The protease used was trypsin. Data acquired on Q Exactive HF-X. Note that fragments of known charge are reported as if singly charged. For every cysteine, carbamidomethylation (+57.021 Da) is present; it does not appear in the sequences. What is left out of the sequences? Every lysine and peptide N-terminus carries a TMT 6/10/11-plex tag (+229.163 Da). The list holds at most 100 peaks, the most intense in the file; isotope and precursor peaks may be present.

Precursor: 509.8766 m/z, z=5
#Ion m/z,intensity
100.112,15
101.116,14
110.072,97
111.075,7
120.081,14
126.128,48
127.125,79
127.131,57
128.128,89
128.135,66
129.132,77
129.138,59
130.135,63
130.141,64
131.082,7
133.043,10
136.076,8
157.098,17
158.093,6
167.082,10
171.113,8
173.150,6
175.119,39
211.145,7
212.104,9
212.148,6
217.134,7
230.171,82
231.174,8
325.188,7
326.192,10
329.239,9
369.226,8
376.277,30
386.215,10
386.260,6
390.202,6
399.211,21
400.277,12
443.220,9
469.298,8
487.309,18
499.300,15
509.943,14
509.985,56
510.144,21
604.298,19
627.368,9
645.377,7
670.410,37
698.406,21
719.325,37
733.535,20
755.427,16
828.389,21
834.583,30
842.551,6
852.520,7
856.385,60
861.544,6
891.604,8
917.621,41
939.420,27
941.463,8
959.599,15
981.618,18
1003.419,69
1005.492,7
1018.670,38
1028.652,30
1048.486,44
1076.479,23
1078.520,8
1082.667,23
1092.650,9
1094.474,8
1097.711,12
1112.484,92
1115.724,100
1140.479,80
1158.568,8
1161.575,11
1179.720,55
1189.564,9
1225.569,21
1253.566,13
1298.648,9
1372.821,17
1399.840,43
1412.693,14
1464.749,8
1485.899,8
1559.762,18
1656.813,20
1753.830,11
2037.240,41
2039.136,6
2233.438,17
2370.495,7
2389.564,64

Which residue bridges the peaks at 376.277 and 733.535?
It works out to 357.258, which fits lysine (K) with a TMT 6/10/11-plex tag (residue mass 357.258).

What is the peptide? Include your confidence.
CVDDHM[+15.9949]HLIPTM[+15.9949]TKK
Posterior probability: 0.99

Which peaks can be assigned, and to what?
376.277 y1 | 733.535 y2 | 834.583 y3 | 981.618 y4 | 1082.667 y5 | 1179.720 y6 | 469.298 y8³⁺ | 390.202 b1 | 604.298 b3 | 719.325 b4 | 856.385 b5 | 1003.419 b6 | 1140.479 b7 | 1253.566 b8 | 917.621 y4-CH4SO | 1018.670 y5-CH4SO | 1115.724 y6-CH4SO | 939.420 b6-CH4SO | 1076.479 b7-CH4SO | 1189.564 b8-CH4SO | 828.389 a5 | 1112.484 a7 | 1225.569 a8 | 110.072 imm. H | 133.043 imm. C(cam) | 230.171 tag ion | 126.128 tag reporter | 127.125 tag reporter | 127.131 tag reporter | 128.128 tag reporter | 128.135 tag reporter | 129.132 tag reporter | 129.138 tag reporter | 130.135 tag reporter | 130.141 tag reporter | 111.075 imm. H+i | 231.174 tag ion+i